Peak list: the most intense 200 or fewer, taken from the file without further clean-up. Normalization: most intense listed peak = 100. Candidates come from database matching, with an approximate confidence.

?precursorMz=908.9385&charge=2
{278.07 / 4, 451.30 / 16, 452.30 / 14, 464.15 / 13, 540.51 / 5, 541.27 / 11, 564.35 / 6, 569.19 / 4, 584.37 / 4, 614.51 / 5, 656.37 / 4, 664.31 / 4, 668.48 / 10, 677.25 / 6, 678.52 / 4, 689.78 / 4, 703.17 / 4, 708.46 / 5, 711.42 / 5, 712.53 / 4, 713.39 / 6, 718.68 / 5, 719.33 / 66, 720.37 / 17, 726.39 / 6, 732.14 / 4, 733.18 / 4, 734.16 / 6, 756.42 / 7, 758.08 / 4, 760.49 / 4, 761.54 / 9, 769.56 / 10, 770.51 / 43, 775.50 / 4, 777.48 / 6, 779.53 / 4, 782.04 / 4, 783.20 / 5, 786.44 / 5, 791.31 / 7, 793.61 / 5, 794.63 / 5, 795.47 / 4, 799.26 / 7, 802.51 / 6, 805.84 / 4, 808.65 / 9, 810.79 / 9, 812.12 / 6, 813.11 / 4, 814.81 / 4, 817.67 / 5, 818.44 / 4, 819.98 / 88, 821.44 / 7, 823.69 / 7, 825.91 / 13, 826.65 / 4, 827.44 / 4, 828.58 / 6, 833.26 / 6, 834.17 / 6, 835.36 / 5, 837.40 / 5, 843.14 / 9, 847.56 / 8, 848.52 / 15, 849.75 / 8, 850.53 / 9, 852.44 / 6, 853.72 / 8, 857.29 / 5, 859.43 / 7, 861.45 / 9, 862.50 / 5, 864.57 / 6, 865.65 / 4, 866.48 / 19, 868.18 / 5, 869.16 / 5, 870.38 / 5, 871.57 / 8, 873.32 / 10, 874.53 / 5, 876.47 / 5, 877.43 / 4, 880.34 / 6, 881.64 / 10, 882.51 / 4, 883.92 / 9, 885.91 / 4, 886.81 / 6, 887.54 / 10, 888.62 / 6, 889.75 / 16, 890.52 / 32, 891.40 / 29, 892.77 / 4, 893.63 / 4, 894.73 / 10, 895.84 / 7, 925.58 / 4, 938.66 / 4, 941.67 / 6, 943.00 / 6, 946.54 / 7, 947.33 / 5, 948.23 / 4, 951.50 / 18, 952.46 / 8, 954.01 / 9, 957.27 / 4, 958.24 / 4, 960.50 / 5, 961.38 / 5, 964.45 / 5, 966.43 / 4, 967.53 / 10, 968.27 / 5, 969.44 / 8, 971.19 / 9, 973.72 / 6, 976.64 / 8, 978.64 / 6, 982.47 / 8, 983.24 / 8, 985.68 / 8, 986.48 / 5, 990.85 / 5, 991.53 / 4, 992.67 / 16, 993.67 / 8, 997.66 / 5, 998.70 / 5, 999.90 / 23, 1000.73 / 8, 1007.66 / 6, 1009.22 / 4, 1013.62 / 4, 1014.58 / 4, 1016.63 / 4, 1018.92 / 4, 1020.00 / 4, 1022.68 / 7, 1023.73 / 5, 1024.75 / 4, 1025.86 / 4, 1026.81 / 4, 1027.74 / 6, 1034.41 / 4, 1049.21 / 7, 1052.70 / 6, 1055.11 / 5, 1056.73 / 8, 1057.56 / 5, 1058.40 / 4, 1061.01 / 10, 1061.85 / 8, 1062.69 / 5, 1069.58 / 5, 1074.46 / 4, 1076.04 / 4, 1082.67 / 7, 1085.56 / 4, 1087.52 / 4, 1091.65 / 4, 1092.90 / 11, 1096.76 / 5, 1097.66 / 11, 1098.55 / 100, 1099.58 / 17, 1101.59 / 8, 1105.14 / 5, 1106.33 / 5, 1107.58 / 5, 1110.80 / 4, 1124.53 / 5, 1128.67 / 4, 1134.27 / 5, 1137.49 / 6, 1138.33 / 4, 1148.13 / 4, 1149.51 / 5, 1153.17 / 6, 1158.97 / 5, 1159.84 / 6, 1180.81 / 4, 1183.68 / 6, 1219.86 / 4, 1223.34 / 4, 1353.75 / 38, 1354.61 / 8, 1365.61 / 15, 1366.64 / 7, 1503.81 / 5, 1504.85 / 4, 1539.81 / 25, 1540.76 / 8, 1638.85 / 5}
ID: [+304.2071]-FPDWTFPSAWVC[+57.0215] (confidence 0.99)
Chemical formula: C82[13C]7H118N16[15N]2O21S
Calculated monoisotopic mass: 1815.8615 Da
Precursor mass error: +0.5 ppm
Intensity explained: 24%
Observed mass: 1815.862 Da
Assigned peaks: 278.07: y2 +VC[+57.0215], 464.15: y3 +W, 719.33: y6 +PSA, 866.48: y7 +F, 967.53: y8 +T, 1365.61: y11 +PDW, 452.30: b1 +[+304.2071]-F, 664.31: b3 +PD, 850.53: b4 +W, 951.50: b5 +T, 1098.55: b6 +F, 1353.75: b9 +PSA, 1539.81: b10 +W, 1638.85: b11 +V, 720.37: y6 13C, 952.46: b5 13C, 1099.58: b6 13C, 1354.61: b9 13C, 1366.64: y11 13C, 1540.76: b10 13C

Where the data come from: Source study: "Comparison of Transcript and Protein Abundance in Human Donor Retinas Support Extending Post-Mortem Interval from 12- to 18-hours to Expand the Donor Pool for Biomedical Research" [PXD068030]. The sample under study is from Homo sapiens. Conditions of this sample: material: retina (macular punch inferior to fovea); mixed in multiplex: post-mortem interval 12 h and 18 h, 7 donors; fraction: high pH fraction 33% acetonitrile. Proteins were digested with trypsin. The instrument was Orbitrap Eclipse, and the fragmentation method was CID. The fragment scans are low resolution (about ±0.5 m/z).